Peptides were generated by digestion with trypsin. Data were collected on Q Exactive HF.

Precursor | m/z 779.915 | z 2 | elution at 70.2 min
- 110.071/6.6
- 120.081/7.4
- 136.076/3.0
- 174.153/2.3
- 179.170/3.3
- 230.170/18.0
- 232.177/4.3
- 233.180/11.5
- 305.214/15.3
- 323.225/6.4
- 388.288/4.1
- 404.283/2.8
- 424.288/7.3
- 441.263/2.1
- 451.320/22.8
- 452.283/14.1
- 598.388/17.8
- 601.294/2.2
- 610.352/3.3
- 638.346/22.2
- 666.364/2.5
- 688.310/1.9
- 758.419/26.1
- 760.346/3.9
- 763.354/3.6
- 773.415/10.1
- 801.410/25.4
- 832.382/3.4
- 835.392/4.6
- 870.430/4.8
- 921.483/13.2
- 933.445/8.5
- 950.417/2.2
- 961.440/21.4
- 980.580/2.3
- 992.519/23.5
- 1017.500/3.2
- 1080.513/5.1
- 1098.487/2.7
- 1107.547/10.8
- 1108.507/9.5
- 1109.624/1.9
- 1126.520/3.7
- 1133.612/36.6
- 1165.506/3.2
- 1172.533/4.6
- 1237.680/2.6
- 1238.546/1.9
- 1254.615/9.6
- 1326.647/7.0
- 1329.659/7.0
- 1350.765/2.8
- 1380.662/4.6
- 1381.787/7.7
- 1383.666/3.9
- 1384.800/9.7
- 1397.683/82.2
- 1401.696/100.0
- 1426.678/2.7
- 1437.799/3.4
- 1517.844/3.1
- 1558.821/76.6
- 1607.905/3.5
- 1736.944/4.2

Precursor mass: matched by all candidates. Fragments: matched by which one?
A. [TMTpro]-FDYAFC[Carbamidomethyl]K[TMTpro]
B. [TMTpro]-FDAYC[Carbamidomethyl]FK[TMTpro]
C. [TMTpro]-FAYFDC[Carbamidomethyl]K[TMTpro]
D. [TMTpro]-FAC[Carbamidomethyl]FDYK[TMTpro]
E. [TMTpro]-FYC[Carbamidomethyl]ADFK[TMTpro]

Final answer: B, [TMTpro]-FDAYC[Carbamidomethyl]FK[TMTpro]. Ion matches (b and y): 7 for A, 11 for B, 4 for C, 4 for D and 6 for E.

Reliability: secure
Identified fragments: 451.320 (y1), 598.388 (y2), 758.419 (y3), 921.483 (y4), 992.519 (y5), 1107.547 (y6), 452.283 (b1), 638.346 (b3), 801.410 (b4), 961.440 (b5), 1108.507 (b6), 424.288 (a1), 610.352 (a3), 773.415 (a4), 933.445 (a5), 1080.513 (a6), 1558.821 (precursor), 120.081 (immonium F), 136.076 (immonium Y), 305.214 (intact tag)